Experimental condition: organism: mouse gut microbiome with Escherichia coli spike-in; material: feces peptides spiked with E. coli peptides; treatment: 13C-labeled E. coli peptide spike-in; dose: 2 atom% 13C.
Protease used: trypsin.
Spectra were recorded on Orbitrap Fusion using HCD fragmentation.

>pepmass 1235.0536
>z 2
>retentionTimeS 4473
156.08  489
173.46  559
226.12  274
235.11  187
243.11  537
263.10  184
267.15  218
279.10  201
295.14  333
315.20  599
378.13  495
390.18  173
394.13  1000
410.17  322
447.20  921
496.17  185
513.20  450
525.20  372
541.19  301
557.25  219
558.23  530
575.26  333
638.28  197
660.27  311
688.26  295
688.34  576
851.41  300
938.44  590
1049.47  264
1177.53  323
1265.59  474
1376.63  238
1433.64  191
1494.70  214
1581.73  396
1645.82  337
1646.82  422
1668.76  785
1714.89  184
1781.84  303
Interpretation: YDDFFLSSTQAQQSYLQGFSH
Conf.: 99%
Modified residues: none | Elemental formula: C112H153N27O37 | Monoisotopic mass: 2468.0921 Da | Mass error: +0.2 ppm | Matched intensity: 81% | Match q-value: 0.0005 | Precursor neutral mass: 2468.093 Da
What each peak is: y_1 at 156.08, int FS at 235.11, y_2 at 243.11, int DF at 263.10, int FF-CO at 267.15, b_2 at 279.10, int FF at 295.14, int DDF at 378.13, y_3 at 390.18, b_3 at 394.13, int DFF at 410.17, y_4 at 447.20, a_4 at 513.20, int DDFF at 525.20, b_4 at 541.19, y_5-H2O at 557.25, y_5-NH3 at 558.23, y_5 at 575.26, a_5 at 660.27, b_5 at 688.26, y_6 at 688.34, y_7 at 851.41, y_8 at 938.44, y_9-NH3 at 1049.47, y_10-NH3 at 1177.53, y_11 at 1265.59, y_12-NH3 at 1376.63, y_13 at 1494.70, y_14 at 1581.73, y_15 at 1668.76, y_16 at 1781.84